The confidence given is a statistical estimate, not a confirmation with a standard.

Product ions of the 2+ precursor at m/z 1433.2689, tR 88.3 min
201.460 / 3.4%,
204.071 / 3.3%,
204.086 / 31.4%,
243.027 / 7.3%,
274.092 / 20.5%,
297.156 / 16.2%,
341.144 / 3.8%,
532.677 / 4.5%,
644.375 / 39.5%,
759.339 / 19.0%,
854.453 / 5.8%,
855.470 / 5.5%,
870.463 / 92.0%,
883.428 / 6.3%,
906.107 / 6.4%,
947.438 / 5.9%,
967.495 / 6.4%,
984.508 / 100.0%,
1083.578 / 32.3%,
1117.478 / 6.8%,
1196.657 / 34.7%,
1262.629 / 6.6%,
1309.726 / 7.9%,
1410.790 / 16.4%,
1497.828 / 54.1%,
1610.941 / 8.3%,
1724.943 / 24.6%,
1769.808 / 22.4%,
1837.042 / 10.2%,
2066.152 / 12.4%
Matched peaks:
| m/z | ion |
|---|---|
| 297.156 | internal PAQ |
| 341.144 | internal NPE |
| 644.375 | y(6) |
| 854.453 | y(16)-NH3^2 |
| 870.463 | y(8) |
| 883.428 | b(9)-NH3 |
| 967.495 | y(9)-NH3 |
| 984.508 | y(9) |
| 1083.578 | y(10) |
| 1196.657 | y(11) |
| 1309.726 | y(12) |
| 1410.790 | y(13) |
| 1497.828 | y(14) |
| 1724.943 | y(16) |
Peptide: LSSPAQSQTQLNLSTLLVNPEGPTLTR
Estimated probability: 0.90
Modified residues: none
Monoisotopic mass: 2864.5244 Da
Precursor error: -0.4 ppm
Share of listed intensity explained: 72%
Bond coverage: 9 of 26
Precursor neutral mass: 2864.523 Da

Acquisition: Source species: Ovis aries. Conditions of this sample: material: primary lymphatic muscle cells (cultured); medium: DMEM high glucose with 10% fetal bovine serum; pooling: cells pooled from three sheep by leg of origin. Protease used: trypsin. Run on Q Exactive.